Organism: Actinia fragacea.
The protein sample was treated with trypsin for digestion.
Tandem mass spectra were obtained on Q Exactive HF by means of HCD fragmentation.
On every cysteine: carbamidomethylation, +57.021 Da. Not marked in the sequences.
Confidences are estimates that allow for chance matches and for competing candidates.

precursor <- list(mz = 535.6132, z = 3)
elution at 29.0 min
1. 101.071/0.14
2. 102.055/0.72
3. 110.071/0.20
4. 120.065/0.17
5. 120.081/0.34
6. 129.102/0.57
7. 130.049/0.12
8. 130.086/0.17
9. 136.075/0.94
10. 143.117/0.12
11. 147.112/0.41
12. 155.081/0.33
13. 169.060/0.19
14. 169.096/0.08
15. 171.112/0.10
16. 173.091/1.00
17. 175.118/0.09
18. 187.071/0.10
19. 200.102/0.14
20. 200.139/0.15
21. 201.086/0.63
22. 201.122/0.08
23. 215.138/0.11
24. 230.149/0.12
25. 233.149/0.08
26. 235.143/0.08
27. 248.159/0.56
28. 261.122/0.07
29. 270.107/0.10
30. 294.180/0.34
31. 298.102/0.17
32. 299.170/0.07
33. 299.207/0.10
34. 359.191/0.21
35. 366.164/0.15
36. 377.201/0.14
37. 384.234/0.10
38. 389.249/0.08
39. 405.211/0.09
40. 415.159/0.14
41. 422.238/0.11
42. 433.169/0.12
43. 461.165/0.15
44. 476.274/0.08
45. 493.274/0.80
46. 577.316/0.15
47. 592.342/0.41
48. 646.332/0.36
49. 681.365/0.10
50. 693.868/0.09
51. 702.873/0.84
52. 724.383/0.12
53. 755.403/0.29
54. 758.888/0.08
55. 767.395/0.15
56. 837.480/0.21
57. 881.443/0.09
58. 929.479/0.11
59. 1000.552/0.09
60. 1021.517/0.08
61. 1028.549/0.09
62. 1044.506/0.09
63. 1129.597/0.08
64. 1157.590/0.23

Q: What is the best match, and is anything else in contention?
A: AEINRPAEFTVETK (0.99)

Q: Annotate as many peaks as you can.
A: 173.091 -> a2; 702.873 -> y12 2+; 102.055 -> imm(E); 201.086 -> b2; 129.102 -> y1-H2O; 248.159 -> y2; 147.112 -> y1; 646.332 -> y11 2+; 120.081 -> imm(F); 359.191 -> y3-H2O; 130.086 -> y1-NH3; 767.395 -> y13 2+; 577.316 -> y5; 377.201 -> y3; 724.383 -> y6; 230.149 -> y2-H2O; 681.365 -> b6; 384.234 -> INR internal; 693.868 -> y12-H2O 2+; 881.443 -> b8; 758.888 -> y13-NH3 2+; 476.274 -> y4; 1021.517 -> y9
Likely co-fragmented peptide: EGEYVAQFK, charge 2, m/z 535.76; its peaks: 187.071 -> b2; 294.180 -> y2; 422.238 -> y3; 493.274 -> y4; 592.342 -> y5; 755.403 -> y6